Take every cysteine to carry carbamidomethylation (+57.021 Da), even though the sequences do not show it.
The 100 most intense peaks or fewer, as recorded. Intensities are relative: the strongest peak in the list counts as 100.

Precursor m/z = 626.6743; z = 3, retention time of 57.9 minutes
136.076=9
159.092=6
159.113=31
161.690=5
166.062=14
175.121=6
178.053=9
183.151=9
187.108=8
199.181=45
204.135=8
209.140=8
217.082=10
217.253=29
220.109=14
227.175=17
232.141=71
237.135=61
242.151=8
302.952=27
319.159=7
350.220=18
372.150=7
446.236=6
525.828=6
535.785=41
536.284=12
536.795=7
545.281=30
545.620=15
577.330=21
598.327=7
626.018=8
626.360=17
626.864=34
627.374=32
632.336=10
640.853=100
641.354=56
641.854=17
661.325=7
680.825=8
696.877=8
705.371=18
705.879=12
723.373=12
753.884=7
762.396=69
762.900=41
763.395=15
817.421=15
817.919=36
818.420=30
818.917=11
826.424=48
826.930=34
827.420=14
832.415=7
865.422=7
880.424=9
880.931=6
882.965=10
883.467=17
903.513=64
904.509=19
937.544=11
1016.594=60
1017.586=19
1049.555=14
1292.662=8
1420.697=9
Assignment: ILQNEPLPERLEVN[+0.9840]GR
Confidence in the match: 99%
Mods: deamidation on N14
Elemental formula: C81H136N24O27
Calculated mass: 1877.0007 Da
Error: +0.2 ppm
Matched intensity: 51%
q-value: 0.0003
Organism: Homo sapiens
Residues the ladder does not order: P6-L7, P8-E12, V13-N14
Ion assignments:
ion	m/z
y1	175.121
a2	199.181
b2	227.175
y2	232.141
int(LQ)	242.151
int(QNE)	372.150
y4	446.236
y9 2+	535.785
y9 2+ isotope	536.284
b5	598.327
y11-NH3 2+	632.336
y11 2+	640.853
y11 2+ isotope	641.354
y11 2+ 2nd isotope	641.854
y12 2+	705.371
y12 2+ isotope	705.879
y13-NH3 2+	753.884
y13 2+	762.396
y13 2+ isotope	762.900
y13 2+ 2nd isotope	763.395
y14-H2O 2+	817.421
y14-NH3 2+	817.919
y14-NH3 2+ isotope	818.420
y14-NH3 2+ 2nd isotope	818.917
y14 2+	826.424
y14 2+ isotope	826.930
y15 2+	882.965
y15 2+ isotope	883.467

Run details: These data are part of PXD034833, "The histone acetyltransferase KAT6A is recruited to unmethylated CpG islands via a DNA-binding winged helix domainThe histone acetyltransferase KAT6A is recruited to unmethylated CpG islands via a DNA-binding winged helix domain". Organism of origin: Homo sapiens. Experimental condition: strain: HEK293; material: cells; extract: FLAG immunoprecipitation. The sample was digested using trypsin. Acquired on Q Exactive HF with HCD.